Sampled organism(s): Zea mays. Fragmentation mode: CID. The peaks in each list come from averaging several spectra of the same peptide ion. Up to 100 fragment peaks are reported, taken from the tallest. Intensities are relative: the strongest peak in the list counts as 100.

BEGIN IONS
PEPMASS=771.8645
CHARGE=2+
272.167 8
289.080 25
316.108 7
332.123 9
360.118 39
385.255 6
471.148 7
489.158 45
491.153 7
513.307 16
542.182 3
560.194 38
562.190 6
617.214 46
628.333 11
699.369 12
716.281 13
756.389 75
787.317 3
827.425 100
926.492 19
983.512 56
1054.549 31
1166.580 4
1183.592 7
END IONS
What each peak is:
* 272.17 = y2
* 513.31 = y4
* 628.33 = y5
* 699.37 = y6
* 756.39 = y7
* 827.43 = y8
* 926.49 = y9
* 983.51 = y10
* 1054.55 = y11
* 1183.59 = y12
* 289.08 = b2
* 360.12 = b3
* 489.16 = b4
* 560.19 = b5
* 617.21 = b6
* 716.28 = b7
* 787.32 = b8
* 471.15 = b4-H2O
* 542.18 = b5-H2O
* 332.12 = a3
* 316.11 = int(DAE)
Shortlist:
* (+42.01)-MDAEAGVAGADQLPR - high, 99%
Explained intensity: 96%; Bonds covered: 11 of 14; Stretches of unproven order: M1-D2, Q12-L13, P14-R15